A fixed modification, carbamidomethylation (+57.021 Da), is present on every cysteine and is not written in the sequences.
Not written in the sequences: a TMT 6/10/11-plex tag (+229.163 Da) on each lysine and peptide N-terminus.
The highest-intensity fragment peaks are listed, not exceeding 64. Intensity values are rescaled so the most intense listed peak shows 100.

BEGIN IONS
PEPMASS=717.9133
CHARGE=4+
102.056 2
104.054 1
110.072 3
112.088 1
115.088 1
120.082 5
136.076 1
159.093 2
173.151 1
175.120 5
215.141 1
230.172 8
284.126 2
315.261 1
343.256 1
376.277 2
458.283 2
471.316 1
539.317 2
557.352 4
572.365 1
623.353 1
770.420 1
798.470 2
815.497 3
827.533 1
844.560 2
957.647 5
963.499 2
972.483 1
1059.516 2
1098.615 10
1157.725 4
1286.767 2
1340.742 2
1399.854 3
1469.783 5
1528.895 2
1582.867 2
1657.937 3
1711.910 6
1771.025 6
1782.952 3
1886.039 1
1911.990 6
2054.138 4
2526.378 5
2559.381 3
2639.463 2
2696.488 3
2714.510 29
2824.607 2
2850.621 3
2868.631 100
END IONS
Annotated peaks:
- 2868.631: precursor
- 1098.615: b9
- 230.172: tag ion
- 1911.990: b16
- 1771.025: y13
- 1711.910: b14
- 175.120: y1
- 957.647: y6
- 1469.783: b12
- 2526.378: y21
- 1157.725: y8
- 2054.138: y16
- 1657.937: y12
- 815.497: b6
- 1782.952: b15
- 1399.854: y10
- 1340.742: b11
- 1528.895: y11
- 284.126: int PAD
- 102.056: E immonium
- 1582.867: b13
- 844.560: y5
- 798.470: b6-NH3
- 1286.767: y9
- 343.256: b1
- 315.261: a1
- 572.365: b4
- 1886.039: y14
- 827.533: y5-NH3
- 112.088: R-NH3 immonium
- 471.316: b3
Candidate peptides:
1. IGATSRPADIQ(deam)ELEAEIAQLKR (confident)
Modifications: deamidation on Q11; Molecular formula: C119[13C]8H216N32[15N]2O40; Bonds covered: 15 of 21; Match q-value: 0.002; Protein: ATP-dependent Clp protease ATP-binding subunit (clpC2, Q0K1F3); Protein's organism: Cupriavidus necator; Stretches of unproven order: G2-A3, S5-R6, P7-A8, A18-K21

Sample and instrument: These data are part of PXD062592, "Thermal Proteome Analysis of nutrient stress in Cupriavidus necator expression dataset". Sample organism: Cupriavidus necator H16. Peptides were produced with trypsin as the protease. Mass spectrometer: Q Exactive. Multiply charged fragments may be listed at their singly charged m/z, since the data were charge-deconvoluted.